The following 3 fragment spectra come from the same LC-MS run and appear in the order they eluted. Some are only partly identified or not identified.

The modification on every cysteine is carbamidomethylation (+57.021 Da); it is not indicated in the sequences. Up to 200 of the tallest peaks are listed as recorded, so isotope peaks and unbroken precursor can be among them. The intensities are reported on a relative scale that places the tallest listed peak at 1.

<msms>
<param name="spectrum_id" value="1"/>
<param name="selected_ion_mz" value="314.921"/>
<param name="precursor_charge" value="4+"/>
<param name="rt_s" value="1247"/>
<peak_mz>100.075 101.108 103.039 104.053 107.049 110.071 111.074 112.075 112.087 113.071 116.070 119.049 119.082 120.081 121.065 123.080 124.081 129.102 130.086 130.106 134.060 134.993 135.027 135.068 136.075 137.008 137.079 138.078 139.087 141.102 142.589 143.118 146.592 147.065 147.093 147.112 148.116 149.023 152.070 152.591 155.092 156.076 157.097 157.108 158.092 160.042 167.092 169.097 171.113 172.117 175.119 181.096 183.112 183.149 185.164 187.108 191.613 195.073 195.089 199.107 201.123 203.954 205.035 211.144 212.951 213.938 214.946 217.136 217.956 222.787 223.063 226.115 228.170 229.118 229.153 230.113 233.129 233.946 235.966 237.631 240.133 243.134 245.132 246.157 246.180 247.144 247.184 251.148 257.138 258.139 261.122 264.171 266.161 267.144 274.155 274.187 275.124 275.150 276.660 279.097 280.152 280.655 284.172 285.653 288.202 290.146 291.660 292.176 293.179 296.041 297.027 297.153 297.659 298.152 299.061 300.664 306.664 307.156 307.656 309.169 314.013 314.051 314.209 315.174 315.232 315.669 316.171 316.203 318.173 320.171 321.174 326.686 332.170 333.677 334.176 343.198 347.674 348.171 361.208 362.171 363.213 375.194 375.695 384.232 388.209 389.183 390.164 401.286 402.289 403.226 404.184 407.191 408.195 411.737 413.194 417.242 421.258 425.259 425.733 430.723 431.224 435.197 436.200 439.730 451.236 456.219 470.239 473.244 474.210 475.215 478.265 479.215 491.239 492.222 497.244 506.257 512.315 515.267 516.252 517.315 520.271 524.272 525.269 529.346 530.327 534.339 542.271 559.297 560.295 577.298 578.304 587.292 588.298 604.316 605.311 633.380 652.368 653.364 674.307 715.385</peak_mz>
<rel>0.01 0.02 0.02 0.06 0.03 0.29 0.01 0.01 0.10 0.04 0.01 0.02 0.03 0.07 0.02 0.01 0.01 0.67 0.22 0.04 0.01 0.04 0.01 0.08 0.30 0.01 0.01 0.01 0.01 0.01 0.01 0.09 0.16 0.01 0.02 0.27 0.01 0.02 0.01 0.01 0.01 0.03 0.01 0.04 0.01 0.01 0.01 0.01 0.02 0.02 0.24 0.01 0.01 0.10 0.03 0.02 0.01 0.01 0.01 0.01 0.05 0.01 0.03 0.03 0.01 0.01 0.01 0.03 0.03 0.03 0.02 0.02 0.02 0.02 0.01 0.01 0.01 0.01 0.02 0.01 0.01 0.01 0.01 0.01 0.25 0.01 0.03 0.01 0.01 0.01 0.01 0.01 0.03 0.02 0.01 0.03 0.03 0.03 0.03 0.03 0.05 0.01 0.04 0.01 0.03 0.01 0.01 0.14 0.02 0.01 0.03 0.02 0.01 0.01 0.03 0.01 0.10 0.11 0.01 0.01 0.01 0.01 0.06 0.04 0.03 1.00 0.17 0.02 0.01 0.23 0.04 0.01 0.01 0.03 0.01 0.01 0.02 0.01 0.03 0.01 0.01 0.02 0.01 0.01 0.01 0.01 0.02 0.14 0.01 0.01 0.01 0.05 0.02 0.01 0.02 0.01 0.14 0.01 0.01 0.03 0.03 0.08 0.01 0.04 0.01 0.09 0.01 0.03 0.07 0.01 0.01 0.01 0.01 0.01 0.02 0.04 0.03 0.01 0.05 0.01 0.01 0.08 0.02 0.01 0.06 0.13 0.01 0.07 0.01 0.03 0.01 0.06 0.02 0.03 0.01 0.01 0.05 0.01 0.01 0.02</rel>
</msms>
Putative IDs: {"RYDGLKYDVK": "99%"}
Mods: none | Species: Homo sapiens
Peak annotations:
| m/z | ion |
|---|---|
| 101.108 | immonium K |
| 112.087 | immonium R-17 |
| 129.102 | y1-18 |
| 130.086 | y1-17 |
| 130.106 | y1-18 isotope |
| 136.075 | immonium Y |
| 137.079 | immonium Y isotope |
| 147.112 | y1 |
| 148.116 | y1 isotope |
| 228.170 | y2-18 |
| 229.153 | y2-17 |
| 246.180 | y2 |
| 247.184 | y2 isotope |
| 292.176 | a2 |
| 293.179 | a2 isotope |
| 318.173 | y5-17^2+ |
| 320.171 | b2 |
| 321.174 | b2 isotope |
| 326.686 | y5^2+ |
| 343.198 | y3-18 |
| 361.208 | y3 |
| 403.226 | y7-17^2+ |
| 407.191 | int KYD |
| 408.195 | int KYD isotope |
| 411.737 | y7^2+ |
| 435.197 | b3 |
| 436.200 | b3 isotope |
| 439.730 | b7-18^2+ |
| 474.210 | b4-18 |
| 475.215 | b4-18 isotope |
| 492.222 | b4 |
| 497.244 | b8-18^2+ |
| 506.257 | y4-18 |
| 524.272 | y4 |
| 542.271 | y9-17^2+ |
| 587.292 | b5-18 |
| 588.298 | b5-18 isotope |
| 605.311 | b5 |
| 652.368 | y5 |
| 715.385 | b6-18 |

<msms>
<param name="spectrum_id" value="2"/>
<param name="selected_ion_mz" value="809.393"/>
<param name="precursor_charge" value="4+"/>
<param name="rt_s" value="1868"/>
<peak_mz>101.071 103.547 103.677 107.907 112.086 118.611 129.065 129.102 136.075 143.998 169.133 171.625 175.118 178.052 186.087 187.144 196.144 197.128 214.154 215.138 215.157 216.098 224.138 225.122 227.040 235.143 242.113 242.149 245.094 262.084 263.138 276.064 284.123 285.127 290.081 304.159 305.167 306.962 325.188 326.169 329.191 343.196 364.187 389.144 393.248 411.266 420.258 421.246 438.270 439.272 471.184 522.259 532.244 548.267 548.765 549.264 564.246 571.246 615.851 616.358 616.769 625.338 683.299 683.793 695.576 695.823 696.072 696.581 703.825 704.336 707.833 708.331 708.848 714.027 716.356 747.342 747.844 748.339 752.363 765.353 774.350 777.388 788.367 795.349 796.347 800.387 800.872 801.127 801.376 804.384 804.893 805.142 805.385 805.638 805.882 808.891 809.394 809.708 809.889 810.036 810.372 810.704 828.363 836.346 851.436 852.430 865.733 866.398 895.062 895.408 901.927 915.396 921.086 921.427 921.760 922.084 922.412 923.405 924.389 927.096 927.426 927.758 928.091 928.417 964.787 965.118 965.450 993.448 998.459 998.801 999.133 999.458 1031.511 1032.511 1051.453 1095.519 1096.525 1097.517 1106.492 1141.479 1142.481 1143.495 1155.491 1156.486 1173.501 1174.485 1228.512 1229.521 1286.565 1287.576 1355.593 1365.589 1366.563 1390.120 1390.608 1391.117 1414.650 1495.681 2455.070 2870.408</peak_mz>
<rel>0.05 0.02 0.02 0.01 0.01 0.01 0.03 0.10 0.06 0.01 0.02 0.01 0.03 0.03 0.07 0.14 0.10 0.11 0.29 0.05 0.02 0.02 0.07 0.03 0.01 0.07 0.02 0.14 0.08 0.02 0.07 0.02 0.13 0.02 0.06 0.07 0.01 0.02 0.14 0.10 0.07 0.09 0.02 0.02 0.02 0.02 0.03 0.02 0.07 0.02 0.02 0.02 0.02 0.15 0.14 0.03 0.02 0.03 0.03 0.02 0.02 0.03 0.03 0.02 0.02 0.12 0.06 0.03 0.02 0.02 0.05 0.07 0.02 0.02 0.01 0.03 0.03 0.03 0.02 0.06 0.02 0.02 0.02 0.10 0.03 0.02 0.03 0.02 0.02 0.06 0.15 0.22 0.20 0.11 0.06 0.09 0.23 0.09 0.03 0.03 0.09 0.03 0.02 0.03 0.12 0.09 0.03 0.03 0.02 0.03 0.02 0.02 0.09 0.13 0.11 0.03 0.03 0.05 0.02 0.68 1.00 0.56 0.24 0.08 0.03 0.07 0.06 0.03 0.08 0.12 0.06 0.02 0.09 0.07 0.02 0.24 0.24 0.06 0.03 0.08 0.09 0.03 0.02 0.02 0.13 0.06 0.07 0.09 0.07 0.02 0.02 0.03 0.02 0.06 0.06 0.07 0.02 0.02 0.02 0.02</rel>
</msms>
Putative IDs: {"QITIPSQEQEHSQKAN(deam)KISYQSSSTEER": "85%"}
Mods: deamidation on N16 | Species: Homo sapiens
Peak annotations:
| m/z | ion |
|---|---|
| 101.071 | a1 |
| 112.086 | immonium R-17 |
| 136.075 | immonium Y |
| 175.118 | y1 |
| 187.144 | int IT-28 |
| 197.128 | int IT-18 |
| 214.154 | a2 |
| 215.138 | int IT |
| 215.157 | a2 isotope |
| 216.098 | int SQ |
| 224.138 | b2-18 |
| 225.122 | b2-17 |
| 242.149 | b2 |
| 304.159 | y2 |
| 325.188 | b3-18 |
| 326.169 | b3-17 |
| 343.196 | b3 |
| 364.187 | int ISY |
| 438.270 | b4-18 |
| 439.272 | b4-18 isotope |
| 707.833 | y12^2+ |
| 708.331 | y12^2+ isotope |
| 765.353 | y13^2+ |
| 795.349 | y7 |
| 796.347 | y7 isotope |
| 800.872 | y14^2+ |
| 801.376 | y14^2+ isotope |
| 804.893 | prec-18^4+ |
| 805.142 | prec-17^4+ |
| 805.385 | prec-17^4+ isotope |
| 805.638 | prec-17^4+ 2nd isotope |
| 805.882 | prec-17^4+ 3rd isotope |
| 809.394 | prec^4+ |
| 865.733 | y22^3+ |
| 901.927 | b16-18^2+ |
| 923.405 | y8 |
| 927.096 | y24^3+ |
| 927.426 | y24^3+ isotope |
| 927.758 | y24^3+ 2nd isotope |
| 928.091 | y24^3+ 3rd isotope |
| 964.787 | y25^3+ |
| 965.118 | y25^3+ isotope |
| 965.450 | y25^3+ 2nd isotope |
| 998.459 | y26^3+ |
| 998.801 | y26^3+ isotope |
| 999.133 | y26^3+ 2nd isotope |
| 999.458 | y26^3+ 3rd isotope |
| 1031.511 | b18^2+ |
| 1155.491 | y10-18 |
| 1156.486 | y10-18 isotope |
| 1173.501 | y10 |
| 1286.565 | y11 |
| 1287.576 | y11 isotope |
| 1390.120 | y24^2+ |
| 1414.650 | y12 |

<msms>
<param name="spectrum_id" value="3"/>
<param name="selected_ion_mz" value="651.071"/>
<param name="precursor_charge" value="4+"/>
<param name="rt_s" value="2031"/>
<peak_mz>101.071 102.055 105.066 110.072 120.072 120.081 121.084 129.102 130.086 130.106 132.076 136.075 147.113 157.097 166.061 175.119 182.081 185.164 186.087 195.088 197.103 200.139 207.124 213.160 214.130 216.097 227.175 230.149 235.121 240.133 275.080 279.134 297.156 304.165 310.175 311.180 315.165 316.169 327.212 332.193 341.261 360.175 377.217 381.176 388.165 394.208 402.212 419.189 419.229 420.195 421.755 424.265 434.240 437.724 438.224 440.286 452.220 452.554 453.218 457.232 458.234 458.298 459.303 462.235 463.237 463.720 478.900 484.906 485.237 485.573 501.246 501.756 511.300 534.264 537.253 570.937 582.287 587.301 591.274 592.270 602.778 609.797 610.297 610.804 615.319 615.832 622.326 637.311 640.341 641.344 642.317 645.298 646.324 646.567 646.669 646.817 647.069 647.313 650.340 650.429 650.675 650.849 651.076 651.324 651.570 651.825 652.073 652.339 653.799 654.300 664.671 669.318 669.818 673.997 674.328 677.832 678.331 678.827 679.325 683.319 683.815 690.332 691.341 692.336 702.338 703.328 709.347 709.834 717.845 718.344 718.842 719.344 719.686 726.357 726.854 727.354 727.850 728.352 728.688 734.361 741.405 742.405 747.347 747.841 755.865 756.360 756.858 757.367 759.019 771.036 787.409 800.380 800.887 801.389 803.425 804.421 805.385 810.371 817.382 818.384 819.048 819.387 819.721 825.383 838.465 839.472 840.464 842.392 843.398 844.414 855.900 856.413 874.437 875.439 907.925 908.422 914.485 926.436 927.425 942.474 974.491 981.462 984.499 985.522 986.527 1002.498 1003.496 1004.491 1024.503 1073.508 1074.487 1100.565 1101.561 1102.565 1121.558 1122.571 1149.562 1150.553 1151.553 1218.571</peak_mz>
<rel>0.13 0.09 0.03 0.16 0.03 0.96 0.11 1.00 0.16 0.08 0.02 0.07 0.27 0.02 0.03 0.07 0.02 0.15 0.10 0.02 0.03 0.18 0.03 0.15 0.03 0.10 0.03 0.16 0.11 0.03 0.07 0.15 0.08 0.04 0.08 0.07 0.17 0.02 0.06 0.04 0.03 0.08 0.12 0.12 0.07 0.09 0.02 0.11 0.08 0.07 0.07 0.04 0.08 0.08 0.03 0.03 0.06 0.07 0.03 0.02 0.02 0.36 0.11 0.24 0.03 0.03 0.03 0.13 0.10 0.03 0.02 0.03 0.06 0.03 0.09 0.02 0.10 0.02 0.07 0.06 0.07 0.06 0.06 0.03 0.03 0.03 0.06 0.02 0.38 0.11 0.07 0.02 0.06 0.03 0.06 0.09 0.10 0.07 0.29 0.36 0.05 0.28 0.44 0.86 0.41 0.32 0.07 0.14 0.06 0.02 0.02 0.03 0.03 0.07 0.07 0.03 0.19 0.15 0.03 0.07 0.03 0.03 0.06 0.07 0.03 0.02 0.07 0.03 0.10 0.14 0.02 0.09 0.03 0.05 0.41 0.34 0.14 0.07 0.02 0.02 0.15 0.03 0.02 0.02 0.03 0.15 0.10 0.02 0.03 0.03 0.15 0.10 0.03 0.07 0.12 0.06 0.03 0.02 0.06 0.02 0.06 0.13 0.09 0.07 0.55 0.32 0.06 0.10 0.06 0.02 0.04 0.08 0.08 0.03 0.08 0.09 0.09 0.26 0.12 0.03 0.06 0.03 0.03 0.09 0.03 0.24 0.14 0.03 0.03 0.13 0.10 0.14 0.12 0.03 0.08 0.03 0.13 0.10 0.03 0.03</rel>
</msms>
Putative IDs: {"GRLPSEFSQFPHGQKGQ(deam)HYSGQK": "55%", "GRLPSEFSQFPHGQ(deam)KGQHYSGQK": "45%"}
Species: Homo sapiens
Peak annotations for the leading candidate:
| m/z | ion |
|---|---|
| 101.071 | immonium Q |
| 102.055 | immonium E |
| 110.072 | immonium H |
| 120.081 | immonium F |
| 121.084 | immonium F isotope |
| 129.102 | y1-18 |
| 130.086 | y1-17 |
| 130.106 | y1-18 isotope |
| 136.075 | immonium Y |
| 147.113 | y1 |
| 186.087 | int GQ |
| 195.088 | int HG |
| 197.103 | b2-17 |
| 207.124 | int PH-28 |
| 214.130 | b2 |
| 216.097 | int SQ |
| 235.121 | int PH |
| 315.165 | y3-17 |
| 316.169 | y3-17 isotope |
| 327.212 | b3 |
| 332.193 | y3 |
| 360.175 | y6^2+ |
| 394.208 | b7^2+ |
| 419.229 | y4 |
| 424.265 | b4 |
| 437.724 | b8^2+ |
| 438.224 | b8^2+ isotope |
| 452.554 | y12^3+ |
| 484.906 | y13^3+ |
| 485.237 | y13^3+ isotope |
| 485.573 | y13^3+ 2nd isotope |
| 501.756 | b9^2+ |
| 511.300 | b5 |
| 582.287 | y5 |
| 609.797 | y11^2+ |
| 610.297 | y11^2+ isotope |
| 610.804 | y11^2+ 2nd isotope |
| 622.326 | b6-18 |
| 640.341 | b6 |
| 641.344 | b6 isotope |
| 646.567 | prec-18^4+ |
| 646.817 | prec-17^4+ |
| 647.069 | prec-17^4+ isotope |
| 647.313 | prec-17^4+ 2nd isotope |
| 669.318 | y12-18^2+ |
| 669.818 | y12-18^2+ isotope |
| 673.997 | b18^3+ |
| 674.328 | b18^3+ isotope |
| 678.331 | y12^2+ |
| 678.827 | y12^2+ isotope |
| 679.325 | y12^2+ 2nd isotope |
| 692.336 | b12^2+ |
| 717.845 | y13-18^2+ |
| 718.344 | y13-17^2+ |
| 718.842 | y13-17^2+ isotope |
| 726.854 | y13^2+ |
| 727.354 | y13^2+ isotope |
| 727.850 | y13^2+ 2nd isotope |
| 728.352 | y13^2+ 3rd isotope |
| 759.019 | y20^3+ |
| 787.409 | b7 |
| 800.380 | y14^2+ |
| 800.887 | y14^2+ isotope |
| 819.048 | b22^3+ |
| 819.387 | b22^3+ isotope |
| 819.721 | b22^3+ 2nd isotope |
| 855.900 | y15-17^2+ |
| 856.413 | b8-18 |
| 874.437 | b8 |
| 875.439 | b8 isotope |
| 907.925 | y16^2+ |
| 908.422 | y16^2+ isotope |
| 981.462 | y17^2+ |
| 984.499 | b9-18 |
| 1002.498 | b9 |
| 1003.496 | b9 isotope |
| 1004.491 | b9 2nd isotope |
| 1149.562 | b10 |
| 1218.571 | y11 |

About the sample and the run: The sample derives from Homo sapiens. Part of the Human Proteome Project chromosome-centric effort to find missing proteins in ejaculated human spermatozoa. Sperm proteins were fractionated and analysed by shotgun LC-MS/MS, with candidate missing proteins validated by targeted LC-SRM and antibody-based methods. Conditions of this sample: material: ejaculated spermatozoa. Digestion: trypsin. Precursor fragmentation: HCD.